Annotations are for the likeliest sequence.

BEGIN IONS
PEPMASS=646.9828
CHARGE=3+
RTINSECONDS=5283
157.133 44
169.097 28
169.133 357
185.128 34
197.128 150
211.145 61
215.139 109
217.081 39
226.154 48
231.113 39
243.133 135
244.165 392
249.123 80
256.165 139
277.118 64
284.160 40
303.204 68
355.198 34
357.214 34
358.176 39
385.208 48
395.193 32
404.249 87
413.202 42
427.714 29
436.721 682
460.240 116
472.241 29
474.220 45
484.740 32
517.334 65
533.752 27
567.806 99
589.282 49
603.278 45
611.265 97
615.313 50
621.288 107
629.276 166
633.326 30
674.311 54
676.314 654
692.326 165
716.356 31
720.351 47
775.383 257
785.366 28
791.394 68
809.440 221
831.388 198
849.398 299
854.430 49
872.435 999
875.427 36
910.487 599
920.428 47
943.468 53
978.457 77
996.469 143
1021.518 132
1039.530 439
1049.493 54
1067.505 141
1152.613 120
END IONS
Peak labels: y2 at 244.17 | y4 at 460.24 | y5 at 589.28 | y6 at 676.31 | y7 at 775.38 | y8 at 872.44 | y8++ at 436.72 | y9 at 943.47 | y9++ at 472.24 | b2 at 277.12 | b5 at 633.33 | b7 at 849.40 | b8 at 996.47 | b9 at 1067.51 | y2-H2O at 226.15 | y3-H2O at 355.20 | y8-H2O at 854.43 | y8-H2O++ at 427.71 | b3-H2O at 358.18 | b5-H2O at 615.31 | b6-H2O at 716.36 | b7-H2O at 831.39 | b8-H2O at 978.46 | b9-H2O at 1049.49 | a2 at 249.12 | internal AP at 169.10 | internal PV-CO at 169.13 | internal PV at 197.13 | internal TD at 217.08 | internal PVS at 284.16 | internal VKE at 357.21 | internal PVSE at 413.20 | internal KETD at 474.22 | internal PVSESE at 629.28
Best hit: EFVKETDFAPVSESEPK
Estimated confidence: very high, 99%
Also possible: -
Mass error: +0.4 ppm | Explained intensity: 63% | Backbone bonds with an ion: 10 of 16 | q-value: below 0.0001 | Protein's organism: Aquifex aeolicus | Order not shown by the fragments: E1-F2, V3-E5, T6-D7, S14-E15, P16-K17
Further peaks fit a co-eluting peptide: AALETYEITGVK, 2+, precursor 647.85. Ions: b3 at 256.17 | y3 at 303.20 | b4 at 385.21 | y4 at 404.25 | y5 at 517.33 | y7 at 809.44 | y8 at 910.49 | y9 at 1039.53 | y10 at 1152.61

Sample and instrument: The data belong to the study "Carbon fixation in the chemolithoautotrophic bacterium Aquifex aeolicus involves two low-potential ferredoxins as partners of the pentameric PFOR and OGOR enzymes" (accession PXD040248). The sample comes from Aquifex aeolicus. Sample details: strain: VF5; material: cells; medium: SME mineral medium with H2/CO2 and thiosulfate; time: late exponential phase; extract: soluble fraction. The sample was digested using trypsin. Measured on Q Exactive (HCD).